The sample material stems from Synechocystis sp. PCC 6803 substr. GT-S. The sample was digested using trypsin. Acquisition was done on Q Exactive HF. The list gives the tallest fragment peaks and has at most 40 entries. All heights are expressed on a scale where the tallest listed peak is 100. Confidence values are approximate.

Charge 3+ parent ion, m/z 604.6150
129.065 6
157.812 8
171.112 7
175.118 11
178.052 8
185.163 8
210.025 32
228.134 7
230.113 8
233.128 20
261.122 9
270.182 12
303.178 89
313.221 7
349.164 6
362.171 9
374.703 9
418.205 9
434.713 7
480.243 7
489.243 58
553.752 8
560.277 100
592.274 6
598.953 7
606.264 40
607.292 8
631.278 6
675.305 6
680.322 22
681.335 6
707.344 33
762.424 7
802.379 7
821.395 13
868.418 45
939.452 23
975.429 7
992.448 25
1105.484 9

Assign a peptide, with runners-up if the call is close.
PYTTQTQGNNFAADQR
Reliability: 99%

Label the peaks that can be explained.
* 175.118 = y1
* 230.113 = int. TQ
* 233.128 = a2
* 261.122 = b2
* 303.178 = y2
* 362.171 = b3
* 418.205 = y3
* 489.243 = y4
* 560.277 = y5
* 675.305 = y12²⁺
* 707.344 = y6
* 802.379 = b7-H2O
* 821.395 = y7
* 975.429 = y9-NH3
* 992.448 = y9
* 1105.484 = b10

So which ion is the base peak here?
The ion y5 accounts for m/z 560.277: the last 5 residues (AADQR), charge 1+.

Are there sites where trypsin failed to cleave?
Missed cleavages: none.